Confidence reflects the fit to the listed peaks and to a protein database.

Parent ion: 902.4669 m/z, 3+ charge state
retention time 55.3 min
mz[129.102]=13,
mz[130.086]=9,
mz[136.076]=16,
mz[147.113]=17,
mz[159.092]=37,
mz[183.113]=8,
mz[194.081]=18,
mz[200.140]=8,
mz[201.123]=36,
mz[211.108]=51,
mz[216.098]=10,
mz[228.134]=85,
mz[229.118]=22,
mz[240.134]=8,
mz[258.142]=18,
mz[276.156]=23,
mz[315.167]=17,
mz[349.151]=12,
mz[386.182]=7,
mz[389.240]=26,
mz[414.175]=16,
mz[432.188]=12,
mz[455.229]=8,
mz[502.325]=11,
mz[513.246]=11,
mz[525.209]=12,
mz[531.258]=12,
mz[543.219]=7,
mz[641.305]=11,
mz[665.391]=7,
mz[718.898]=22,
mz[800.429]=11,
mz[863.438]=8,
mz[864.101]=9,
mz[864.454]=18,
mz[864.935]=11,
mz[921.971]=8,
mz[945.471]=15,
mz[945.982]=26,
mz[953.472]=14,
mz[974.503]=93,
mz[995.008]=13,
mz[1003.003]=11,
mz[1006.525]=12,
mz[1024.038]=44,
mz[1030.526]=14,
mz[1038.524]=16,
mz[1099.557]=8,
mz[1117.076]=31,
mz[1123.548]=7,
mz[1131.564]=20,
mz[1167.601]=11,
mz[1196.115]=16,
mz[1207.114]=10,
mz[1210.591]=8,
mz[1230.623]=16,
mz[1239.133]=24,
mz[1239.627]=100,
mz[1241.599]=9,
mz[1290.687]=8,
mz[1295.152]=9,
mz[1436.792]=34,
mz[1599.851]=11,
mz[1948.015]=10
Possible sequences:
1. VQSGTWVGYQYPGYRGLQYLLEK (prob. 99%)
Theoretical neutral mass: 2704.3649 Da | Bond coverage: 14 of 22
Peaks accounted for:
- y21++, 1239.627
- y16++, 974.503
- b2+, 228.134
- b2-NH3+, 211.108
- y17++, 1024.038
- W immonium, 159.092
- y12+, 1436.792
- y18++, 1117.076
- y3+, 389.240
- y2+, 276.156
- y12++, 718.898
- y2-H2O+, 258.142
- y14++, 864.454
- y1+, 147.113
- b3+, 315.167
- Y immonium, 136.076
- y21-H2O++, 1230.623
- y20++, 1196.115
- y1-H2O+, 129.102
- int SGTW, 432.188
- int GYQ, 349.151
- y13++, 800.429
- y4+, 502.325
- y13+, 1599.851
- y19++, 1167.601
- b6-H2O+, 641.305
- int QS, 216.098
- b21-NH3++, 1207.114
- y22-NH3++, 1295.152
- y1-NH3+, 130.086
- a2+, 200.140
- b5-H2O+, 455.229
- y5+, 665.391

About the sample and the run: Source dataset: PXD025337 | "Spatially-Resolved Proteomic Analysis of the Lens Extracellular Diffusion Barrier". Species sampled: Bos taurus. Recorded for this sample: material: lens cortex (laser capture microdissected). Digestion enzyme: trypsin. Fragmentation by HCD; spectra measured on Q Exactive Plus.